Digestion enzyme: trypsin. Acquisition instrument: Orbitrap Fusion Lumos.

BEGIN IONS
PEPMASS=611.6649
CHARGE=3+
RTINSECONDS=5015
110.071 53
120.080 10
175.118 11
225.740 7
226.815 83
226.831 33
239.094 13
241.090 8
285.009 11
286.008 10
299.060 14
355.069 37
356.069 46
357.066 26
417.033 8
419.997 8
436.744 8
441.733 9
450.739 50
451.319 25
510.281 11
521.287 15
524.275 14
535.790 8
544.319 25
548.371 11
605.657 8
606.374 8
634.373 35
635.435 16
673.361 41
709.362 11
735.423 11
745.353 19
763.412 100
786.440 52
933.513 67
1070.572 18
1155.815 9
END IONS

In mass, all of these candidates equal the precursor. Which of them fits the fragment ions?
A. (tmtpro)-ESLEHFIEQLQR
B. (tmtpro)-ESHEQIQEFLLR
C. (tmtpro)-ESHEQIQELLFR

(tmtpro)-ESLEHFIEQLQR (A).

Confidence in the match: 99%
Explained peaks:
ion	m/z
imm H	110.071
imm F	120.080
y1+	175.118
b5-H2O++	441.733
b5++	450.739
b2+	521.287
b6++	524.275
y8++	535.790
y4+	544.319
prec-H2O+++	605.657
a3+	606.374
b3+	634.373
y5+	673.361
b9++	709.362
a4+	735.423
b4+	763.412
y6+	786.440
y7+	933.513
y8+	1070.572